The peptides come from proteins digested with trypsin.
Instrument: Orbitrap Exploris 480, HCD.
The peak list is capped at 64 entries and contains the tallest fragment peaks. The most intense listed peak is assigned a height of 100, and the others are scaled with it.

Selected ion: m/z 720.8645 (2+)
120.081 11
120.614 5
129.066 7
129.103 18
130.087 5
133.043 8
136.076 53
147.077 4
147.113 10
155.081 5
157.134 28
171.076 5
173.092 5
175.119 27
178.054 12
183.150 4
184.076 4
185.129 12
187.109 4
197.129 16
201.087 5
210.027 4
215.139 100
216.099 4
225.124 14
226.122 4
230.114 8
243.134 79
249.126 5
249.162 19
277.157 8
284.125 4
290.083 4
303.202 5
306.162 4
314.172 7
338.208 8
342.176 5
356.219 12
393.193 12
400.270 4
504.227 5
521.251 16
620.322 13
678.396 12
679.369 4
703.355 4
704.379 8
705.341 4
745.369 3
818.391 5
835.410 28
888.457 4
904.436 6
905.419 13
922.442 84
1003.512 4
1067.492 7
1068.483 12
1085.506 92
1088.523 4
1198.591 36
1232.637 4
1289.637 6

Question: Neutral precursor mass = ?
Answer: It is 1439.714 Da, since (m/z − 1.00728) × 2 gives that value.

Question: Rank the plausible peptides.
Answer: EIIYSNTVQSMR - 99%

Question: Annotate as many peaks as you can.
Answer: 215.14 [a2], 1085.51 [y9], 922.44 [y8], 243.13 [b2], 136.08 [Imm-Y], 1198.59 [y10], 835.41 [y7], 175.12 [y1], 249.16 [IY-CO internal], 521.25 [y4], 225.12 [b2-H2O], 620.32 [y5], 905.42 [y8-NH3], 393.19 [y3], 356.22 [b3], 1068.48 [y9-NH3], 277.16 [IY internal], 338.21 [b3-H2O], 1067.49 [y9-H2O], 904.44 [y8-H2O], 818.39 [y7-NH3], 504.23 [y4-NH3], 703.36 [y6-H2O], 306.16 [y2], 216.10 [NT internal]

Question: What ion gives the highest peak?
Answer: The peak at m/z 215.139 comes from a2, that is, the first 2 residues (EI), charge 1+, minus CO.

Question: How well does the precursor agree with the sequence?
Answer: theoretical_mz=720.8612; error=+4.6 ppm.

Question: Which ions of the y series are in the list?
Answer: y1, y2, y3, y4, y5, y7, y8, y9 and y10.